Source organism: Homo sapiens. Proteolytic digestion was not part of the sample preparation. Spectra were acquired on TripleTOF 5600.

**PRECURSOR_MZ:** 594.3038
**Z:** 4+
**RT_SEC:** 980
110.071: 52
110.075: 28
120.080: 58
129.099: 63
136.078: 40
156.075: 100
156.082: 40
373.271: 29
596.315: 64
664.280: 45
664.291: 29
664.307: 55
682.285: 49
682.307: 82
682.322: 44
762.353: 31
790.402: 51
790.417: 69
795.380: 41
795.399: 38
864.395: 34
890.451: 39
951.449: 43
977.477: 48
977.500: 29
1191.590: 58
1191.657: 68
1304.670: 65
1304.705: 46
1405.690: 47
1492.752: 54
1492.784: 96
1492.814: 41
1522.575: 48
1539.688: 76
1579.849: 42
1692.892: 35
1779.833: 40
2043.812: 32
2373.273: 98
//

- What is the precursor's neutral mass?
  2373.186 Da, calculated as (m/z − 1.00728) × 4.

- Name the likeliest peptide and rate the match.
  KDSTYSLSSTLTLSKADYEKH (0.99)

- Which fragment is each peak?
  156.075 y1; 762.353 y6; 890.451 y7; 977.477 y8; 1191.590 y10; 596.315 y10^2; 1304.670 y11; 1405.690 y12; 1492.752 y13; 1579.849 y14; 790.402 y14^2; 1692.892 y15; 682.307 b6; 795.380 b7; 664.291 b6-18; 864.395 b8-18; 951.449 b9-18; 110.071 imm(H); 136.078 imm(Y)

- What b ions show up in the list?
  b6 and b7.

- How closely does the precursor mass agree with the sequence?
  Calculated m/z 594.2998 implies an error of +6.8 ppm.

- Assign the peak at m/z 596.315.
  You are looking at y10^2 at m/z 596.315, which corresponds to the last 10 residues (TLSKADYEKH), charge 2+.